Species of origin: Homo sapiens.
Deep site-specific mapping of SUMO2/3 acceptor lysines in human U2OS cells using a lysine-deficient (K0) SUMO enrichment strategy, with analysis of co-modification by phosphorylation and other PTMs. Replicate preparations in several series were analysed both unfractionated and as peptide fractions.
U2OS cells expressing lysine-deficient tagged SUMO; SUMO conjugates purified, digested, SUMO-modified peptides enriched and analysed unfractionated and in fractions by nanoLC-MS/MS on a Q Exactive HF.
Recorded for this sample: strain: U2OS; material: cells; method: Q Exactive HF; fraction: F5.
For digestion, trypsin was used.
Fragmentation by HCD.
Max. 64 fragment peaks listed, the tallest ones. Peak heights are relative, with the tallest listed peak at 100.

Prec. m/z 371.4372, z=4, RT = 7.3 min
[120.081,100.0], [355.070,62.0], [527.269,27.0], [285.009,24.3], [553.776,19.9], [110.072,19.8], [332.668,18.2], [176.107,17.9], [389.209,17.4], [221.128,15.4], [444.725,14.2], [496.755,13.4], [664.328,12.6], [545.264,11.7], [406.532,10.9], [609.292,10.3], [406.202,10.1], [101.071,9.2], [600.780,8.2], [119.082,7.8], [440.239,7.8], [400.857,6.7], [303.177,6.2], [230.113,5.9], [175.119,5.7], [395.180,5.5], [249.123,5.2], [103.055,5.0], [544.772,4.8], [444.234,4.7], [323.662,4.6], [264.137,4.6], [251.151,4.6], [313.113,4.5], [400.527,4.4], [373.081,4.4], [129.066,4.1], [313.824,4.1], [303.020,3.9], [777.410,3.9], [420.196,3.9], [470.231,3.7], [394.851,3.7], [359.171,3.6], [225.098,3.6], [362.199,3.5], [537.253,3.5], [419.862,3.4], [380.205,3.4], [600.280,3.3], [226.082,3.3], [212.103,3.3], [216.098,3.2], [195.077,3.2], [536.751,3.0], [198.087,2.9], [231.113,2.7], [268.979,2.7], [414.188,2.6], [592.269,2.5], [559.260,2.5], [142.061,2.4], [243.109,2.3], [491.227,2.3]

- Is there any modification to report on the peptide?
  Negative.

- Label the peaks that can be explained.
  175.12  y1
303.18  y2
440.24  y3
527.27  y4
264.14  y4 2+
664.33  y5
332.67  y5 2+
777.41  y6
389.21  y6 2+
496.76  y8 2+
553.78  y9 2+
249.12  b2
491.23  b4
323.66  y5-H2O 2+
380.21  y6-H2O 2+
444.23  y7-H2O 2+
444.73  y7-NH3 2+
544.77  y9-H2O 2+
545.26  y9-NH3 2+
609.29  y10-NH3 2+
231.11  b2-H2O
359.17  b3-H2O
221.13  a2
198.09  internal SQ-H2O
212.10  internal TQ-H2O
216.10  internal SQ
225.10  internal HS
230.11  internal TQ
243.11  internal QN
251.15  internal LH
101.07  imm(Q)
110.07  imm(H)
120.08  imm(F)

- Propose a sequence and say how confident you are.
  FTQNSQLHSHQR - confident

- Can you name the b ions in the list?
  b2 and b4.

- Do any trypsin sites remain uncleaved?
  No, none.

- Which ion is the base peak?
  m/z 120.081 is imm(F): the immonium ion of phenylalanine.